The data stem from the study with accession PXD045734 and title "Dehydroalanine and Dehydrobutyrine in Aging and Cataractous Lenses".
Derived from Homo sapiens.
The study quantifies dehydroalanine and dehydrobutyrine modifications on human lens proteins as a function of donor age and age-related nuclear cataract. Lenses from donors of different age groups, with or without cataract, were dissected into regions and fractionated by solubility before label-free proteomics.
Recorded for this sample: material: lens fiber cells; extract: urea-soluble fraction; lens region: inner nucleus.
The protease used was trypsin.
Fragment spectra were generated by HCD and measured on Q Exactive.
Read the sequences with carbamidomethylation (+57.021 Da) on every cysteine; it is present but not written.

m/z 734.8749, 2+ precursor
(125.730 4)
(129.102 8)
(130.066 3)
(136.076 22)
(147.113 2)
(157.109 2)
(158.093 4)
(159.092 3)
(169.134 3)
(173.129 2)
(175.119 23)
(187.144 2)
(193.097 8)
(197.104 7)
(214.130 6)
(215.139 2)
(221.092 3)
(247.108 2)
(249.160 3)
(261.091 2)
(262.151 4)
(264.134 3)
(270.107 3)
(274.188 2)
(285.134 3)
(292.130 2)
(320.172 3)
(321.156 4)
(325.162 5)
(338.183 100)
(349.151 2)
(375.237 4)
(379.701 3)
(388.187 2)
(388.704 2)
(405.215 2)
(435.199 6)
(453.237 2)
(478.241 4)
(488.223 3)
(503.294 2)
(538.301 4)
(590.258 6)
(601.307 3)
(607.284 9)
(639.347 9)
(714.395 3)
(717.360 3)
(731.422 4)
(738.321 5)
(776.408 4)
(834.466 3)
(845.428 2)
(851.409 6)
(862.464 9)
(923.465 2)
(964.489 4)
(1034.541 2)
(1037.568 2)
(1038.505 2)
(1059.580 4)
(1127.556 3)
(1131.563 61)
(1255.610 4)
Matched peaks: 175.119 -> y1, 338.183 -> y2, 607.284 -> y5, 738.321 -> y6, 851.409 -> y7, 964.489 -> y8, 1127.556 -> y9, 1255.610 -> y10, 214.130 -> b2, 731.422 -> b6, 862.464 -> b7, 1131.563 -> b10, 157.109 -> y1-H2O, 158.093 -> y1-NH3, 320.172 -> y2-H2O, 321.156 -> y2-NH3, 435.199 -> y3-H2O, 590.258 -> y5-NH3, 197.104 -> b2-NH3, 325.162 -> b3-NH3, 488.223 -> b4-NH3, 601.307 -> b5-NH3, 714.395 -> b6-NH3, 845.428 -> b7-NH3, 834.466 -> a7, 264.134 -> internal QY-CO, 270.107 -> internal PGD, 292.130 -> internal QY, 405.215 -> internal QYL, 136.076 -> imm Y
Shortlist:
- GRQYLLMPGDYR (confidence 99%)
Calculated mass: 1467.7293 Da
Precursor error: +4.1 ppm
Bonds covered: 8 of 11
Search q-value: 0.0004
Protein match: Gamma-crystallin D (CRYGD, P07320)
Protein positions: 141-152
Species: Homo sapiens
Observed mass: 1467.735 Da
Stretches of unproven order: G1-R2, P8-D10